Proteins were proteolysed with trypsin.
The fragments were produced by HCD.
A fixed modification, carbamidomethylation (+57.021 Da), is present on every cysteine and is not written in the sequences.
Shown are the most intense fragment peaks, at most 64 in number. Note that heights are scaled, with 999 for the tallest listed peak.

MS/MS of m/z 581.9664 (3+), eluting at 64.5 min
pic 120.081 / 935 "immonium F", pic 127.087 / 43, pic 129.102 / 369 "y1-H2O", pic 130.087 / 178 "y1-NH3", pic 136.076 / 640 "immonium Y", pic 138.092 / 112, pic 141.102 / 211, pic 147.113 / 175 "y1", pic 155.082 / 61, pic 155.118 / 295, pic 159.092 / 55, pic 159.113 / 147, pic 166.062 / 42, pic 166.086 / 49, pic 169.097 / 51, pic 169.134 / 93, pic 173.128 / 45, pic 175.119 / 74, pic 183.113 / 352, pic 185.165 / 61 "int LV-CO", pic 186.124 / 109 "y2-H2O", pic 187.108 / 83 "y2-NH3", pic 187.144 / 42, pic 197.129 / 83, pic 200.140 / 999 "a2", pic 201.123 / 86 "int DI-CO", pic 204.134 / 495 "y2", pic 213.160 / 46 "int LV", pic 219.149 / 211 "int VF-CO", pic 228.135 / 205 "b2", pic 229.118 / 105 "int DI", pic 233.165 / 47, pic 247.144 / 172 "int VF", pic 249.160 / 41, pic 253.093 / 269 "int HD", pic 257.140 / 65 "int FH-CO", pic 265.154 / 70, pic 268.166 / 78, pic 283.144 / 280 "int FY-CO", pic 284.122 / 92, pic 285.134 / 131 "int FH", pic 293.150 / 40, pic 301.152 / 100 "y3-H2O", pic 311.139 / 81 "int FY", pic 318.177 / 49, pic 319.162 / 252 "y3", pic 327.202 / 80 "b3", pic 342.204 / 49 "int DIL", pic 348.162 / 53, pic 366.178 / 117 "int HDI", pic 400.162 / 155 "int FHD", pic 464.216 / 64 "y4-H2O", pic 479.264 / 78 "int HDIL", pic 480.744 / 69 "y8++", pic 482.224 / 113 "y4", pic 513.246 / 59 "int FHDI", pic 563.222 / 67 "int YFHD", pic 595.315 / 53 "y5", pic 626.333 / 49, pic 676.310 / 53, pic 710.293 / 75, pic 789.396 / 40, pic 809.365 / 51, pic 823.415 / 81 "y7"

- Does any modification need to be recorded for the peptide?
  Yes, list deamidation on N12.

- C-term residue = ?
  K, lysine.

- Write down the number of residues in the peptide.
  A total of 14 residues.

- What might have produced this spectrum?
  NLVFYFHDILYN(deam)GK - 90%

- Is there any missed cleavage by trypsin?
  No.

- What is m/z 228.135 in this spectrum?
  The ion at m/z 228.135 is b2, corresponding to the first 2 residues (NL), charge 1+.

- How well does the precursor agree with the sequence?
  Theoretical m/z 581.9629; mass error +6.1 ppm.